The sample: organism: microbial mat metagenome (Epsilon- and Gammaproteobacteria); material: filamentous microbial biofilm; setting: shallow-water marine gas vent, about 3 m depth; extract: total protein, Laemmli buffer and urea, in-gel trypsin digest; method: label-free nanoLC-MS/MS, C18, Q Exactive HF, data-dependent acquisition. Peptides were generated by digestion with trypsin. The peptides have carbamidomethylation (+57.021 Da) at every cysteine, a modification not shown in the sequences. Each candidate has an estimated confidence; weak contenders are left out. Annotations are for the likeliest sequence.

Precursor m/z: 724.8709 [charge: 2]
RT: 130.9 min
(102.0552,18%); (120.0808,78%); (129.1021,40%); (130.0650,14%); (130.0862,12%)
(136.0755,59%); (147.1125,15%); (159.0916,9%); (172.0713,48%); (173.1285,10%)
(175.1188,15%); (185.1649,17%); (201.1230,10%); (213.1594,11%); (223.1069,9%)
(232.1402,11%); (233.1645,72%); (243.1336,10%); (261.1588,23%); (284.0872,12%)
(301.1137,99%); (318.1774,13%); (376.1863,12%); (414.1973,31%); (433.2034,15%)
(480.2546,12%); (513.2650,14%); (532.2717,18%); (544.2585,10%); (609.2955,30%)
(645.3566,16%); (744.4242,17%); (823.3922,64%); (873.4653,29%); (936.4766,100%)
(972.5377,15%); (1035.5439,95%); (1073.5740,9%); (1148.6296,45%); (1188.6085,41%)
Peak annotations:
- 175.1188: y_1 +R
- 232.1402: y_2 +G
- 480.2546: y_4 +FT
- 609.2955: y_5 +E
- 823.3922: y_7 +VD
- 936.4766: y_8 +I
- 1035.5439: y_9 +V
- 1148.6296: y_10 +I
- 172.0713: b_2 +NG
- 301.1137: b_3 +E
- 414.1973: b_4 +I
- 513.2650: b_5 +V
- 284.0872: b_3-NH3
- 185.1649: IV-CO internal
- 213.1594: IV internal
- 243.1336: EI internal
- 102.0552: Imm-E
- 120.0808: Imm-F
Interpretation: NGEIVIVDEFTGR, probability 0.99
Modifications: none | Chemical formula: C63H101N17O22 | Backbone bonds with an ion: 9 of 12 | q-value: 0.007 | Measured neutral mass: 1447.727 Da | Order taken from the database: N1-G2, V7-D8, F10-T11